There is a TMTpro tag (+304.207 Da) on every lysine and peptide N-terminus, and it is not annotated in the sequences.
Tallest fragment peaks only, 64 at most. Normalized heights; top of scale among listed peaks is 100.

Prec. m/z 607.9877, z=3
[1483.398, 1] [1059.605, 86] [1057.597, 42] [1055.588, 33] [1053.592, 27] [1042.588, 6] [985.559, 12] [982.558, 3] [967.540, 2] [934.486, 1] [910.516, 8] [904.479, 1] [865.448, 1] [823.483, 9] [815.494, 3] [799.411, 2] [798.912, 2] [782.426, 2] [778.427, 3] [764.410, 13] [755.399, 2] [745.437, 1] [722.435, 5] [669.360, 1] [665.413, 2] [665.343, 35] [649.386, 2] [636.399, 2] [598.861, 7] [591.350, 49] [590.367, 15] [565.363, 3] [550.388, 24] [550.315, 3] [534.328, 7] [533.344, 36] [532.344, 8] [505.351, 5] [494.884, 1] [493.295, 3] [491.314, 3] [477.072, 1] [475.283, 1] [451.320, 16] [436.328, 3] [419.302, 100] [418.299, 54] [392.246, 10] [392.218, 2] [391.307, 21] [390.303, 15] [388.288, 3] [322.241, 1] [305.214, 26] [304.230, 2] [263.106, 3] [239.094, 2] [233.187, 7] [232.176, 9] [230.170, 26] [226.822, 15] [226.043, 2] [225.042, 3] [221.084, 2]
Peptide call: SASVESSSM(+15.99)ANK, 0.90
Formula: C62[13C]14H130N16[15N]4O28S
Explained intensity: 9%
Backbone bonds with an ion: 8 of 11
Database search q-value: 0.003
Protein's organism: Bdellovibrio bacteriovorus
Residues whose order the peaks leave open: A2-S3
Fragment assignments: 305.214 intact tag; 392.218 y4^2; 392.246 b1; 451.320 y1; 550.315 b3; 565.363 y2; 636.399 y3; 649.386 b4; 778.427 b5; 934.486 b7-18

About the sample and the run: The sample under study is from Bdellovibrio bacteriovorus HD100. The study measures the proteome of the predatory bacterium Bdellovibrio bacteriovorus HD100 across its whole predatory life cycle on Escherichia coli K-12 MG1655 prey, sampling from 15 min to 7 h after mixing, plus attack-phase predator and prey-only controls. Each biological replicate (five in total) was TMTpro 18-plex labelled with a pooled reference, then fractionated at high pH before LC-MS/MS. The sample: strain: HD100 and K-12 MG1655; material: cell pellet; genotype: wild type; medium: Ca/HEPES buffer. Enzyme used for proteolysis: trypsin. The instrument used was Orbitrap Fusion Lumos.